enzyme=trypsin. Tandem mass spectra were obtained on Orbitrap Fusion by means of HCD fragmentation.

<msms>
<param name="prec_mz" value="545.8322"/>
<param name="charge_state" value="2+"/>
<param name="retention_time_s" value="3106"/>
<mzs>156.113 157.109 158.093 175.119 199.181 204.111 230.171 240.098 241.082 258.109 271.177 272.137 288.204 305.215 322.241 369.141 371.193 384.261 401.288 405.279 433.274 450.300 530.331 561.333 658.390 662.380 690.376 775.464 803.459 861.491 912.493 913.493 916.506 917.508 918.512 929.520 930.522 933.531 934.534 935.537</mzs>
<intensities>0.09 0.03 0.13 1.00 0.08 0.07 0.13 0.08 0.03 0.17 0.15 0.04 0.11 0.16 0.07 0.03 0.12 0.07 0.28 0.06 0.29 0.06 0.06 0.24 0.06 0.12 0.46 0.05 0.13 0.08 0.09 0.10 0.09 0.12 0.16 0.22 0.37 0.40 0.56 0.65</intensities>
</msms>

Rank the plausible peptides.
(+304.21)-GAQEIIR
Reliability: 95%

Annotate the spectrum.
157.109: y1-H2O | 158.093: y1-NH3 | 175.119: y1 | 240.098: QE-H2O internal | 258.109: QE internal | 271.177: y2-NH3 | 288.204: y2 | 305.215: tag ion | 371.193: QEI internal | 384.261: y3-NH3 | 401.288: y3 | 405.279: a2 | 433.274: b2 | 530.331: y4 | 561.333: b3 | 658.390: y5 | 662.380: a4 | 690.376: b4 | 775.464: a5 | 803.459: b5

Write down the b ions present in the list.
b2, b3, b4 and b5.

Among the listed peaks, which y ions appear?
y1, y2, y3, y4 and y5.